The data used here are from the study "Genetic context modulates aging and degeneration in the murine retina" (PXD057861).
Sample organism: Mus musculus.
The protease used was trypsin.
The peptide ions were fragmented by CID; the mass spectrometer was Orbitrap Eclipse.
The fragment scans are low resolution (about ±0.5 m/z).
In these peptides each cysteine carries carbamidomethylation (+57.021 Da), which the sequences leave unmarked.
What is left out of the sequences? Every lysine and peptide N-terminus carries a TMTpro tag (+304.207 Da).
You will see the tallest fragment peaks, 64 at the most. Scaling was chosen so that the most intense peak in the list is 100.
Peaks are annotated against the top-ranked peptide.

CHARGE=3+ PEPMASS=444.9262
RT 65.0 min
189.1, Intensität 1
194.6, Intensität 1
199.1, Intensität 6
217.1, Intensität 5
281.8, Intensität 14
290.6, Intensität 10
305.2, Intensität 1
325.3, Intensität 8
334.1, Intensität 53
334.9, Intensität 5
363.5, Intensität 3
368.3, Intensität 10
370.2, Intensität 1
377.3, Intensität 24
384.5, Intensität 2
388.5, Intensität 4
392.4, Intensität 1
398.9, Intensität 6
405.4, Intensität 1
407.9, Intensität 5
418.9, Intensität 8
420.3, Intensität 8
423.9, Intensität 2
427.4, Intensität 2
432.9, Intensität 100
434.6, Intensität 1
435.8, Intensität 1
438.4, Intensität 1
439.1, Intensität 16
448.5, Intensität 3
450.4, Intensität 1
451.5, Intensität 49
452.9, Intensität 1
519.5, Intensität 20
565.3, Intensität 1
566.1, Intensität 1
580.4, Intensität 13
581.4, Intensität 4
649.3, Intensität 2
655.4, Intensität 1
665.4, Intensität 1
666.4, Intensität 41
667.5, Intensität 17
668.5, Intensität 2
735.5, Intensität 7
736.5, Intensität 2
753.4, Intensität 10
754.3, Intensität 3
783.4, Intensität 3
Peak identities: 290.6 = y2^2 or b3^2 | 334.1 = b4^2 | 368.3 = y4-H2O^2 | 377.3 = y4^2 | 432.9 = b6-H2O^2 | 439.1 = p-H2O^3 | 451.5 = y1 | 580.4 = b3 | 581.4 = b3 iso1 | 666.4 = y3 | 735.5 = y4-H2O | 736.5 = y4-H2O iso1 | 753.4 = y4
Interpretation: STSSSQK (confident)
Mods: only the fixed ones
Calculated monoisotopic mass: 1331.7542 Da
Precursor error: +1.9 ppm
Explained intensity: 70%
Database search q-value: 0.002
Peptide ends: one end was not made by the enzyme